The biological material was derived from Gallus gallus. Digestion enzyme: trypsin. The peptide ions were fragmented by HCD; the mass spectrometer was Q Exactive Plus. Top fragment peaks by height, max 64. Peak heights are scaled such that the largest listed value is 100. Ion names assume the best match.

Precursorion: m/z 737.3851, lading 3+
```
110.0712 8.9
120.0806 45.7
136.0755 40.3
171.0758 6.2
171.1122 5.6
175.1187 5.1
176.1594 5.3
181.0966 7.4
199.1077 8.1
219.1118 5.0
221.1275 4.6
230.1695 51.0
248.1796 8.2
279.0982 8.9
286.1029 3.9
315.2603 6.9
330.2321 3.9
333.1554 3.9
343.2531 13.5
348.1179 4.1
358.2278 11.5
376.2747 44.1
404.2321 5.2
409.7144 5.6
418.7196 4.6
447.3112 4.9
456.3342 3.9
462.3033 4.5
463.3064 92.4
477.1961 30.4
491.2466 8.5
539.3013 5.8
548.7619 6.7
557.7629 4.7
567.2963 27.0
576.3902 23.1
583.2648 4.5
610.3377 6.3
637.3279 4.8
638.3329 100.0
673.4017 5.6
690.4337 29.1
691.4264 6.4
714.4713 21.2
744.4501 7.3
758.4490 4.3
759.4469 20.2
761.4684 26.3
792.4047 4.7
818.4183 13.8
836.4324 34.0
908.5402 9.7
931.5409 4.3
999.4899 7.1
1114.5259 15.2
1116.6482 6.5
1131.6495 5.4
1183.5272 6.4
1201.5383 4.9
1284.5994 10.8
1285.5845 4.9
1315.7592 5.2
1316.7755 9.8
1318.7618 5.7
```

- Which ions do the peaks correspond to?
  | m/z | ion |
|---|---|
| 376.2747 | y1 +K(tmt) |
| 463.3064 | y2 +S |
| 576.3902 | y3 +I |
| 690.4337 | y4 +N |
| 761.4684 | y5 +A |
| 908.5402 | y6 +F |
| 404.2321 | b2 +(tmt)-SS |
| 567.2963 | b3 +Y |
| 638.3329 | b4 +A |
| 836.4324 | b6 +PT |
| 999.4899 | b7 +Y |
| 1114.5259 | b8 +D |
| 673.4017 | y4-17 |
| 744.4501 | y5-17 |
| 818.4183 | b6-18 |
| 1284.5994 | b10-18 |
| 539.3013 | a3 |
| 610.3377 | a4 |
| 171.1122 | internal PT-28 |
| 181.0966 | internal PT-18 |
| 199.1077 | internal PT |
| 219.1118 | internal FA |
| 279.0982 | internal YD |
| 333.1554 | internal FAN |
| 477.1961 | internal PTYD |
| 120.0806 | imm F |
| 136.0755 | imm Y |
| 230.1695 | tag ion |

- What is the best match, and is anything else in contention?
  (tmt)-SSYAPTYDSTFANISK(tmt) (almost certain, 99%)

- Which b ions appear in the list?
  b2, b3, b4, b6, b7 and b8.

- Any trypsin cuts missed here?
  No missed cleavages.

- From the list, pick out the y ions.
  y1, y2, y3, y4, y5 and y6.

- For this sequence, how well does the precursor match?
  We calculate m/z 737.3842, so the error is +1.2 ppm.